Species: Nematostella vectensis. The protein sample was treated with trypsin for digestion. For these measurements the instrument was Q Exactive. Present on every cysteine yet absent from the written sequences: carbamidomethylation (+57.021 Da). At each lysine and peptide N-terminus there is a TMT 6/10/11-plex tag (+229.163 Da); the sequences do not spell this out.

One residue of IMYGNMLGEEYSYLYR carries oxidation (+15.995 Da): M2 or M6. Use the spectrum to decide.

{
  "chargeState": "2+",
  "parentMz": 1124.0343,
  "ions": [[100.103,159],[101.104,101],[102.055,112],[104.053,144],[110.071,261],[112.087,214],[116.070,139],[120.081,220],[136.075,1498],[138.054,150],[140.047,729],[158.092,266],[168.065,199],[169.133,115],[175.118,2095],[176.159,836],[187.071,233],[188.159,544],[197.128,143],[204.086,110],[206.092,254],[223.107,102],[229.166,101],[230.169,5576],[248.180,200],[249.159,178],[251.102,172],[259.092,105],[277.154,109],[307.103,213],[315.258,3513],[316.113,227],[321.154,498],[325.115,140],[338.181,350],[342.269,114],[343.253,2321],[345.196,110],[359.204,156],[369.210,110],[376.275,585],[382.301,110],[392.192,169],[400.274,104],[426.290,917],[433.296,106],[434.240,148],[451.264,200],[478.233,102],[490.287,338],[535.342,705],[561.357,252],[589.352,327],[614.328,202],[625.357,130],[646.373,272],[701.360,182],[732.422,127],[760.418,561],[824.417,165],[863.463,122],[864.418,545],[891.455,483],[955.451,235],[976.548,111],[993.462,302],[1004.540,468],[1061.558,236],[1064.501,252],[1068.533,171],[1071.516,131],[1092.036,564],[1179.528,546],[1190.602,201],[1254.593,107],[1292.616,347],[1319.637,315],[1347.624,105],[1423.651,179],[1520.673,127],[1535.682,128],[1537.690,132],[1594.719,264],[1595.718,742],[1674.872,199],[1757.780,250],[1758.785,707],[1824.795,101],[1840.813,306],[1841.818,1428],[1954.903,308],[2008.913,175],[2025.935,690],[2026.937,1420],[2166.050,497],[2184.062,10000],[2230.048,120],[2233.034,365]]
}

The ions b2 at 490.287, y13 at 1594.719 and y14 at 1757.780 fit M2 and not M6. The peptide is IM[Oxidation]YGNMLGEEYSYLYR; the site is M2.

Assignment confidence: confident, 99%
Peak annotations:
  102.055 imm(E)
  104.053 imm(M)
  112.087 imm(R-NH3)
  136.075 imm(Y)
  158.092 y1-NH3
  175.118 y1
  230.169 cleaved tag
  315.258 a1
  316.113 internal-GEE
  321.154 y2-NH3
  338.181 y2
  343.253 b1
  426.290 b2-CH4SO
  434.240 y3-NH3
  451.264 y3
  490.287 b2
  589.352 b3-CH4SO
  614.328 y4
  625.357 a3
  646.373 b4-CH4SO
  701.360 y5
  760.418 b5-CH4SO
  824.417 b5
  864.418 y6
  891.455 b6-CH4SO
  955.451 b6
  993.462 y7
  1004.540 b7-CH4SO
  1061.558 b8-CH4SO
  1068.533 b7
  1092.036 prec-CH4SO^2+
  1179.528 y9
  1190.602 b9-CH4SO
  1254.593 b9
  1292.616 y10
  1319.637 b10-CH4SO
  1423.651 y11
  1520.673 y12-NH3
  1537.690 y12
  1594.719 y13
  1757.780 y14
  1840.813 y15-CH4SO